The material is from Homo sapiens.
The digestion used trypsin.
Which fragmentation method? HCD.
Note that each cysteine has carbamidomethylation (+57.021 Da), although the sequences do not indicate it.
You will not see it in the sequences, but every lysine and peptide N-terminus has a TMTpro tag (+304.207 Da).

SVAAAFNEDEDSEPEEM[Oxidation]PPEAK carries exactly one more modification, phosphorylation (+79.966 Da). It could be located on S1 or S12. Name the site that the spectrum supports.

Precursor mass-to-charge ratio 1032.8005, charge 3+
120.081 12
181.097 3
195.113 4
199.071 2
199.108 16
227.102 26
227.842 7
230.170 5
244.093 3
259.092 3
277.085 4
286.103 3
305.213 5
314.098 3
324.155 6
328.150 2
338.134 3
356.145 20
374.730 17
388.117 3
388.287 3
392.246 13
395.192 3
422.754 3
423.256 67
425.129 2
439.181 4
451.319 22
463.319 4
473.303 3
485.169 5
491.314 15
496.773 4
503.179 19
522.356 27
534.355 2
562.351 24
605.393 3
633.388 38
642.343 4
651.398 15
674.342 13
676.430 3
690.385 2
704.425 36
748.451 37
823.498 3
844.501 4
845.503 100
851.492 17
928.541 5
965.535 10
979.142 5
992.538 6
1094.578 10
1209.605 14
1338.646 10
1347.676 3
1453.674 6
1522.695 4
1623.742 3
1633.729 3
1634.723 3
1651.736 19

Looking at b3+ at 562.351, b5+ at 704.425 and b6+ at 851.492, the match is with S12, not with S1. It is on S12, making the peptide SVAAAFNEDEDS[Phospho]EPEEM[Oxidation]PPEAK.

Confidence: 0.99
Assignments: {"451.319": "y1+", "522.356": "y2+", "651.398": "y3+", "748.451": "y4+", "374.730": "y4++", "845.503": "y5+", "423.256": "y5++", "992.538": "y6+", "496.773": "y6++", "1347.676": "y9+", "674.342": "y9++", "392.246": "b1+", "491.314": "b2+", "562.351": "b3+", "633.388": "b4+", "704.425": "b5+", "851.492": "b6+", "965.535": "b7+", "1094.578": "b8+", "1209.605": "b9+", "1338.646": "b10+", "1453.674": "b11+", "928.541": "y6-CH4SO+", "642.343": "y9-CH4SO++", "473.303": "b2-H2O+", "1522.695": "b12-H3PO4+", "1651.736": "b13-H3PO4+", "463.319": "a2+", "534.355": "a3+", "605.393": "a4+", "676.430": "a5+", "823.498": "a6+", "195.113": "internal PP", "199.108": "internal EP-CO", "227.102": "internal EP", "244.093": "internal NE", "259.092": "internal EE", "277.085": "internal EM[Oxidation]", "324.155": "internal PPE", "338.134": "internal EPE-H2O", "356.145": "internal EPE", "395.192": "internal PPEA", "503.179": "internal PEEM[Oxidation]", "120.081": "imm F", "305.213": "tag ion"}